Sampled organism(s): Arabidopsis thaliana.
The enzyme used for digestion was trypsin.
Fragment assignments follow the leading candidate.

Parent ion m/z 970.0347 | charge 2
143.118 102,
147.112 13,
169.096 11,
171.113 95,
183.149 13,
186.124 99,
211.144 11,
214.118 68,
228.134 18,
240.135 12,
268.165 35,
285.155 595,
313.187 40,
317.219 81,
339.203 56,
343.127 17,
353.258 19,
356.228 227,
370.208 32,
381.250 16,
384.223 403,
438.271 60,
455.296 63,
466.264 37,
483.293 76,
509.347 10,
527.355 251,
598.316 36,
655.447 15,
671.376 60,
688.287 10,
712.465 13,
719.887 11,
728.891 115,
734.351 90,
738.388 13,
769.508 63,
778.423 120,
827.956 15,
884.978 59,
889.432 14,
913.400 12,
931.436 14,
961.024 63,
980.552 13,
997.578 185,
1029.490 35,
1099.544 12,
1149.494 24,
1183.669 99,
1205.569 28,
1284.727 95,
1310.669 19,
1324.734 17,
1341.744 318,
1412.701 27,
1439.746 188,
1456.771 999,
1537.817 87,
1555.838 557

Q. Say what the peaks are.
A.
| m/z | ion |
|---|---|
| 1456.771 | y15+ |
| 285.155 | b3+ |
| 1555.838 | y16+ |
| 384.223 | b4+ |
| 1341.744 | y14+ |
| 527.355 | y5+ |
| 356.228 | a4+ |
| 1439.746 | y15-NH3+ |
| 997.578 | y10+ |
| 778.423 | y16++ |
| 728.891 | y15++ |
| 143.118 | a2+ |
| 1183.669 | y12+ |
| 186.124 | int GK |
| 1284.727 | y13+ |
| 171.113 | b2+ |
| 1537.817 | y16-H2O+ |
| 317.219 | y3+ |
| 483.293 | b5+ |
| 214.118 | int NV |
| 961.024 | precursor-H2O++ |
| 455.296 | a5+ |
| 671.376 | y14++ |
| 884.978 | y18++ |
| 313.187 | int NVV |
| 466.264 | b5-NH3+ |
| 598.316 | b6+ |
| 268.165 | int PLG |
| 1412.701 | b15+ |
| 228.134 | int IN |
| 381.250 | int PLGI |
| 827.956 | y17++ |
| 655.447 | y6+ |
| 183.149 | int PL-CO |
| 147.112 | y1+ |
| 712.465 | y7+ |
| 980.552 | y10-NH3+ |
| 211.144 | int PL |
| 719.887 | y15-H2O++ |

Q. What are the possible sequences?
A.
#1 GINVVN[+0.9840]GTSVNNGGKPLGIK: confident, 99%

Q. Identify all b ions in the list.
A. b2, b3, b4, b5, b6 and b15.